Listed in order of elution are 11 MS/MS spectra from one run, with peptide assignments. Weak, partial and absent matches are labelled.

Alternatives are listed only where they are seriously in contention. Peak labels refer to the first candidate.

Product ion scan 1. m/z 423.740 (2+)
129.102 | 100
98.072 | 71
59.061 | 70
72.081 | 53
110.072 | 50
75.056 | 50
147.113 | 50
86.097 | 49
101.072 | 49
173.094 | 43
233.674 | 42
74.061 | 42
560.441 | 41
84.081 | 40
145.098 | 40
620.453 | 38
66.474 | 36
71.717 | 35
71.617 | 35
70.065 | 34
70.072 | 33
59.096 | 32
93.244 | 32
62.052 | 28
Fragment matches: -
Possible peptides: unassigned

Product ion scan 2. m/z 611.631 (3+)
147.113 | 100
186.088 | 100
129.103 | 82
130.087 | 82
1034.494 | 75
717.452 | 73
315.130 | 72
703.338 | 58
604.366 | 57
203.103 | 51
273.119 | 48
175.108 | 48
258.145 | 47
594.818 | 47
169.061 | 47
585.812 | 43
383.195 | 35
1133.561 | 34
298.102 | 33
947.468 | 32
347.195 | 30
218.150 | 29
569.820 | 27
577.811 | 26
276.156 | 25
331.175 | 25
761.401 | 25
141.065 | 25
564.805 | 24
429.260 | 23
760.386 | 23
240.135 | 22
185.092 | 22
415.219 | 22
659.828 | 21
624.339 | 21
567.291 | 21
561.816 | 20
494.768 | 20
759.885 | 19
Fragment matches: -
Possible peptides: unassigned

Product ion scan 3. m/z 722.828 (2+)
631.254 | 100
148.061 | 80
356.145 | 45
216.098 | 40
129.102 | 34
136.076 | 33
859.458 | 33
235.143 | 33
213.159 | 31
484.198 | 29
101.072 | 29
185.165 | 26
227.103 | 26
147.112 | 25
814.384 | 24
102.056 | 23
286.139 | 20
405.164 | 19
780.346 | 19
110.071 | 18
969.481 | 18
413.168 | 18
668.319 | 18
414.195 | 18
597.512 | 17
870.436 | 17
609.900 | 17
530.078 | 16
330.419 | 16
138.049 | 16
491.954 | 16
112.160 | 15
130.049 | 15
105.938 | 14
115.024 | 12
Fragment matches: [(148.061, "y1+ +E"), (405.164, "y4+ +EGA"), (631.254, "y6+ +PE"), (286.139, "b3+ +LGD"), (814.384, "b8+"), (130.049, "y1-H2O+"), (668.319, "b7-H2O+"), (356.145, "int PEE"), (413.168, "int PEEG"), (101.072, "imm Q"), (102.056, "imm E")]
Possible peptides:
1) LGDIDATQPEEGAE	likely, 75%

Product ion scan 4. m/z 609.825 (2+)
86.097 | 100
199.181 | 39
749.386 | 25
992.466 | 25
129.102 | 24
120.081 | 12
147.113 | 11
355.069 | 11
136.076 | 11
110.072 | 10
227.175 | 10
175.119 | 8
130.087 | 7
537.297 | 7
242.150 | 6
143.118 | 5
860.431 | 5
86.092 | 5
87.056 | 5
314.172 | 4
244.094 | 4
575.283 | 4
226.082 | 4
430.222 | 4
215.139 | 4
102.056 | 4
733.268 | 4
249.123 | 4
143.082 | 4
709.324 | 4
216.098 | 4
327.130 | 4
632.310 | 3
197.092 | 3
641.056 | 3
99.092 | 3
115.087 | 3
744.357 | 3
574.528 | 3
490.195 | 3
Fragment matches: [(147.113, "y1+ +K"), (537.297, "y4+ +NYL"), (749.386, "y6+ +PD"), (992.466, "y8+ +NE"), (227.175, "b2+ +II"), (129.102, "y1-H2O+"), (130.087, "y1-NH3+"), (199.181, "a2+"), (216.098, "int NE-CO"), (226.082, "int NE-H2O"), (244.094, "int NE"), (327.130, "int PDN"), (490.195, "int PDNY"), (86.097, "imm L/I"), (87.056, "imm N"), (102.056, "imm E"), (136.076, "imm Y")]
Possible peptides:
1) IINEPDNYLK	toss-up, 55%

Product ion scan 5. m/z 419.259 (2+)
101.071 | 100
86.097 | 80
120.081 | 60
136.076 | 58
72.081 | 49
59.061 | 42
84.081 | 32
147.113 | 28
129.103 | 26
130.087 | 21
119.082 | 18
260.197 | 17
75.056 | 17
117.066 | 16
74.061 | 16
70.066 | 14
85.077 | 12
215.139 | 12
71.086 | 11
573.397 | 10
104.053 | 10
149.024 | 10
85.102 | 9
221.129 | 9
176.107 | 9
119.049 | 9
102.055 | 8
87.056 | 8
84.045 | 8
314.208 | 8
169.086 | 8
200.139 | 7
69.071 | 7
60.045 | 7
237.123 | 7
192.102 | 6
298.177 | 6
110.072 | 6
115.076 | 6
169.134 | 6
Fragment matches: -
Possible peptides: no reliable match

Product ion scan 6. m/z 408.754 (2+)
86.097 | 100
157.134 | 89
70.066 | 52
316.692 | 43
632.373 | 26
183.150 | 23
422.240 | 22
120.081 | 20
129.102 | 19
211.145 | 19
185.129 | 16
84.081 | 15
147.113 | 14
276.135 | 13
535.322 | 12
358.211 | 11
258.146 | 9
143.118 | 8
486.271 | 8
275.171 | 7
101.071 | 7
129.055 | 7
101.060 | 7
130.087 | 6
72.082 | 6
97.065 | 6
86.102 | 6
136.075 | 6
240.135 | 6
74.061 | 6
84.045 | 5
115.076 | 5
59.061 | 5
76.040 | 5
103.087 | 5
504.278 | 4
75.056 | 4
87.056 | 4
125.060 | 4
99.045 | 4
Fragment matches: [(147.113, "y1+ +K"), (275.171, "y2+ +Q"), (422.240, "y3+ +F"), (535.322, "y4+ +L"), (632.373, "y5+ +P"), (316.692, "y5++"), (185.129, "b2+ +AL"), (129.102, "y1-H2O+"), (130.087, "y1-NH3+"), (258.146, "y2-NH3+"), (157.134, "a2+"), (183.150, "int LP-CO"), (211.145, "int LP"), (276.135, "int FQ"), (358.211, "int PLF"), (486.271, "int PLFQ"), (70.066, "imm P"), (84.045, "imm Q-NH3"), (84.081, "imm K-NH3"), (86.097, "imm L/I"), (101.071, "imm Q"), (120.081, "imm F")]
Possible peptides:
1) ALPLFQK	very likely, 85%
Cleavages seen: 5 of 6; Protein match: Aminotransferase (ANACAC_00060, B0M933); Location: 383-389; Taxon: Anaerostipes caccae

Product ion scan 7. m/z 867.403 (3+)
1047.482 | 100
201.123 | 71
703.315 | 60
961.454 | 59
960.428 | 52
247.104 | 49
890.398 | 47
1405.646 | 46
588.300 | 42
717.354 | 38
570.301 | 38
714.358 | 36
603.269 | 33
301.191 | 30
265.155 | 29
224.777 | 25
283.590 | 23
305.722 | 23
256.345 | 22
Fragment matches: [(588.300, "y6+"), (717.354, "y7+ +E"), (960.428, "y10+ +AGD"), (1047.482, "y11+ +S"), (1405.646, "y15+"), (703.315, "y15++"), (265.155, "b5++"), (201.123, "y2-NH3+"), (570.301, "y6-H2O+"), (890.398, "y18-NH3++")]
Possible peptides:
1) AIKESQM[Oxidation]IMFPGGFSAGDEPEGSAK	long shot, 30%
2) AIKESQMIM[Oxidation]FPGGFSAGDEPEGSAK	long shot, 30%
Positional isomers that this scan does not fully resolve.

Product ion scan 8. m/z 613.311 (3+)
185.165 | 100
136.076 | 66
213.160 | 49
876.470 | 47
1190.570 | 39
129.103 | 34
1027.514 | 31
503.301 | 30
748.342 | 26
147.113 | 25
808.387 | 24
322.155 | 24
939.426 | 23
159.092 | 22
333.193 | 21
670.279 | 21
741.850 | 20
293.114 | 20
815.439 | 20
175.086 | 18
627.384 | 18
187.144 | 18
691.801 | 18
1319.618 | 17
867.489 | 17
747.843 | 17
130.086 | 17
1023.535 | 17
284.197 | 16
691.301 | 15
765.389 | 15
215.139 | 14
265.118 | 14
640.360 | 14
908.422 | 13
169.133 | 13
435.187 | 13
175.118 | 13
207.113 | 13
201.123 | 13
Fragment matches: -
Possible peptides: no reliable match

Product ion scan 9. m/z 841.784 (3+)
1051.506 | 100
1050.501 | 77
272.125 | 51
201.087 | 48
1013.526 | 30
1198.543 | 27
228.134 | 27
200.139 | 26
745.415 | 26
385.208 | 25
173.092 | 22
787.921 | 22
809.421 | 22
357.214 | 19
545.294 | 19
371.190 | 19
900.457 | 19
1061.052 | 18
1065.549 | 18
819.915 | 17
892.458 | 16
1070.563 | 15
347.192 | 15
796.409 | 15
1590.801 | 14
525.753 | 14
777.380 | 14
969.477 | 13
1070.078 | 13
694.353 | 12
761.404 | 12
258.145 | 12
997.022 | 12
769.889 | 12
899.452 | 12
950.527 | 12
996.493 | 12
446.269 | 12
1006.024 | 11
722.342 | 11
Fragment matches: -
Possible peptides: unidentified

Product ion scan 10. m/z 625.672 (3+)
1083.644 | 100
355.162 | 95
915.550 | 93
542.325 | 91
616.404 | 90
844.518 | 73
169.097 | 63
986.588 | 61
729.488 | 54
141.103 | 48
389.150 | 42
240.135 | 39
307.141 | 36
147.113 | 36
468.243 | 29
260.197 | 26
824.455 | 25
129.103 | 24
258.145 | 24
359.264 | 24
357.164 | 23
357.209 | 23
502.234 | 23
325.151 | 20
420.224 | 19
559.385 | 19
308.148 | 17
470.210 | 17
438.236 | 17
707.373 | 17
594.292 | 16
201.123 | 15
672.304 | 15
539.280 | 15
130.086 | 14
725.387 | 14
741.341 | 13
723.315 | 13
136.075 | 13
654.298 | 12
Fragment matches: -
Possible peptides: no peptide assigned

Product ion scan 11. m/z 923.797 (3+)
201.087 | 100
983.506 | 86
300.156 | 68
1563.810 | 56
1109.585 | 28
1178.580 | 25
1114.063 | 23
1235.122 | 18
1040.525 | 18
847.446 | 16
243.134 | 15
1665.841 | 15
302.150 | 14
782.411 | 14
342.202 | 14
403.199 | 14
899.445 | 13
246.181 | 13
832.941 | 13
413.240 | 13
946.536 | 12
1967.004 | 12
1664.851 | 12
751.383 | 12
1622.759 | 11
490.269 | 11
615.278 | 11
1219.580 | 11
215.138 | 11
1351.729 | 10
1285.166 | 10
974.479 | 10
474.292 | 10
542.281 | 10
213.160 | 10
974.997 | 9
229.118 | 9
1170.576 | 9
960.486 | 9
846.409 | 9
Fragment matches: -
Possible peptides: unassigned

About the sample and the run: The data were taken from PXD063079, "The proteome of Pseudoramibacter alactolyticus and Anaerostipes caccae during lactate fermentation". The study covers Anaerostipes caccae and Pseudoramibacter alactolyticus. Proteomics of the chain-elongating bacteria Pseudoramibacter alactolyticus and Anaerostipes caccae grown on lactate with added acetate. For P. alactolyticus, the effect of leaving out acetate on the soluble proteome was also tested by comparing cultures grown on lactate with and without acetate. The sample: material: cells; time: mid-exponential phase. Cleavage enzyme: trypsin. These are HCD spectra acquired on Q Exactive.